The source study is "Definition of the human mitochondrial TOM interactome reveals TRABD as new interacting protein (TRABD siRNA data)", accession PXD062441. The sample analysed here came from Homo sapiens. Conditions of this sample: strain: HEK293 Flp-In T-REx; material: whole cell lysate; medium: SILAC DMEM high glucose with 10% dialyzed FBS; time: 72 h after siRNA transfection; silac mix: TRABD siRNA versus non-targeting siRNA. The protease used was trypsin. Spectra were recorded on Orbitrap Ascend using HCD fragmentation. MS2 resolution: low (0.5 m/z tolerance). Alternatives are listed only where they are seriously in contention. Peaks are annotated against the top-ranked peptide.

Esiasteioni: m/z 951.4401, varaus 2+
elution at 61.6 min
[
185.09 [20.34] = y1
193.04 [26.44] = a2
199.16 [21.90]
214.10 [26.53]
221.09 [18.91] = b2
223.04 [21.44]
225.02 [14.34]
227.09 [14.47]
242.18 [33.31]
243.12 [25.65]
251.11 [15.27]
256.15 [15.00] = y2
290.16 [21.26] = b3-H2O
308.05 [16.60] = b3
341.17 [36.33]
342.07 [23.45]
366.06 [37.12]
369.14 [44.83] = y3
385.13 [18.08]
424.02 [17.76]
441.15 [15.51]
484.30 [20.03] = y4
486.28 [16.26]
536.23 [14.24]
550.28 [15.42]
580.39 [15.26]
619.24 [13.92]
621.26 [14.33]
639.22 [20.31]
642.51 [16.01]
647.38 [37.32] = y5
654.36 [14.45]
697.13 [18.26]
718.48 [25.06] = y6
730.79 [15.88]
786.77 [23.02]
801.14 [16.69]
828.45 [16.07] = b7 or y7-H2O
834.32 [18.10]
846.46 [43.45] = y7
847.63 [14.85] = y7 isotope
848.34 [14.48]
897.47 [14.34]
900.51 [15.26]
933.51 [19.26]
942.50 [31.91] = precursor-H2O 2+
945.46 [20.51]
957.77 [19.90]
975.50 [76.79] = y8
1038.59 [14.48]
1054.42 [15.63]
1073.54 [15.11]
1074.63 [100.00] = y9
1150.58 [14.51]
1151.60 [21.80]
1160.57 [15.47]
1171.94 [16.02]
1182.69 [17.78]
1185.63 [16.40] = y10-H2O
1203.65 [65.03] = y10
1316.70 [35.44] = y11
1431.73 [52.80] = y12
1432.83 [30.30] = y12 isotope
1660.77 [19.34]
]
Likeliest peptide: GYSYDLEVEQAYDLAR[Label:13C(6)15N(4)]
Assignment confidence: almost certain
Precursor error: -3.3 ppm | Cleavages seen: 14 of 15 | Stretches of unproven order: G1-Y2